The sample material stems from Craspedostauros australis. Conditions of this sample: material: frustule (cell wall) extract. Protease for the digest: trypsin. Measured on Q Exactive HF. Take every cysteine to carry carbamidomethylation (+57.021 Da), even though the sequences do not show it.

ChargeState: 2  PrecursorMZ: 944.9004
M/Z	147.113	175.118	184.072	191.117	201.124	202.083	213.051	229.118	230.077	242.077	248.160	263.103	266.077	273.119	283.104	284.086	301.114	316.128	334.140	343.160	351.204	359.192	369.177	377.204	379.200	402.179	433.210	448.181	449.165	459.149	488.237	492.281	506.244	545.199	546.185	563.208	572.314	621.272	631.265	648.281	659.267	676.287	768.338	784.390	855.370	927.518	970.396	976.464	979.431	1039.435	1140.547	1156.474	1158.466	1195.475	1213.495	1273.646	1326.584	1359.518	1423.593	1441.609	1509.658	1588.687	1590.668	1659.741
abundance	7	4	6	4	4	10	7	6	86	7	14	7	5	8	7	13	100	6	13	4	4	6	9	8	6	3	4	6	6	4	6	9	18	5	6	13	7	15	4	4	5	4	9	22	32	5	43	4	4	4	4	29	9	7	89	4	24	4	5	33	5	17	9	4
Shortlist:
  NDAFDLGWDSFDEETK, 99%
Elemental formula: C83H113N19O32 | Matched intensity: 80% | Bonds covered: 14 of 15 | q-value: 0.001 | Protein match: Uncharacterized protein (CAUS1442_LOCUS8726, A0A7R9ZMA0) | Residues: 146-161 | Protein's organism: Craspedostauros australis | Measured neutral mass: 1887.786 Da | Residues whose order the peaks leave open: N1-D2
Peak assignments: y1 at 147.113, internal-DL-CO at 201.124, a2 at 202.083, b2-NH3 at 213.051, internal-DL at 229.118, b2 at 230.077, y2 at 248.160, internal-FD at 263.103, a3 at 273.119, b3-H2O at 283.104, b3-NH3 at 284.086, b3 at 301.114, internal-DAF at 334.140, y3-H2O at 359.192, y3 at 377.204, internal-FDLG at 433.210, b4 at 448.181, internal-DAFD at 449.165, y4-H2O at 488.237, y4 at 506.244, b5-H2O at 545.199, b5-NH3 at 546.185, b5 at 563.208, y5 at 621.272, b6-NH3 at 659.267, b6 at 676.287, y6 at 768.338, y7 at 855.370, y8 at 970.396, y9 at 1156.474, y10-H2O at 1195.475, y10 at 1213.495, y11 at 1326.584, y12-H2O at 1423.593, y12 at 1441.609, y13 at 1588.687